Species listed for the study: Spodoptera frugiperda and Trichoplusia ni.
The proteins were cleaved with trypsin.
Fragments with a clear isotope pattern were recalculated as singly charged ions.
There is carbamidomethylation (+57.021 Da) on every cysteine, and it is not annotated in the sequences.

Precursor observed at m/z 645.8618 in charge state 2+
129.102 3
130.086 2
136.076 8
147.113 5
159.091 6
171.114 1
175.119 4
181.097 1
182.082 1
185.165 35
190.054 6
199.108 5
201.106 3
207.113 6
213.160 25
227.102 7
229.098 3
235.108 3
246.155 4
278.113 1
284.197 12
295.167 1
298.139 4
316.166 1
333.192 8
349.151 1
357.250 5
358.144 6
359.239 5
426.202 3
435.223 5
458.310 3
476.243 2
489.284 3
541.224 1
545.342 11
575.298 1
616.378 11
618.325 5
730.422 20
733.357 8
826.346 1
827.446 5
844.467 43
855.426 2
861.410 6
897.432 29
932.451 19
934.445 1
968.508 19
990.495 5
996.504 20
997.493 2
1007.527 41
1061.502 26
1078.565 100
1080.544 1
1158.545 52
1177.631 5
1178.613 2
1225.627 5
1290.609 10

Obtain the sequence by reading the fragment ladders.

Precursor record: m/z 645.8618 | charge 2+ | neutral mass 1289.709 Da.

With water plus a proton (19.018) as the starting point, the y ladder from the C-terminus reads:
y1 175.119: +156.101 = R
y2 246.155: +71.036 = A
y3 359.239: +113.084 = L/I
y4 458.310: +99.071 = V
y5 545.342: +87.032 = S
y6 616.378: +71.036 = A
y7 730.422: +114.044 = N
y8 844.467: +114.045 = N
y9 1007.527: +163.060 = Y
y10 1078.565: +71.038 = A
y11 1177.631: +99.066 = V
From the last y ion up to MH+: 113.09 = L/I

Series: b; read from: N-terminus; start: a proton (1.007):
b2 213.160: +212.153 = a gap that could be L/I + V
b3 284.197: +71.037 = A

The peptide in the match is IVAYNNASVIAR, at 1289.709 Da by calculation. The ladders do not distinguish L from I.

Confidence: high
Fragment annotation:
175.119  y1
246.155  y2
359.239  y3
458.310  y4
545.342  y5
616.378  y6
730.422  y7
844.467  y8
1007.527  y9
1078.565  y10
1177.631  y11
213.160  b2
284.197  b3
990.495  y9-NH3
185.165  a2
171.114  int. VA
207.113  int. AY-CO
235.108  int. AY
278.113  int. YN
349.151  int. AYN
136.076  imm(Y)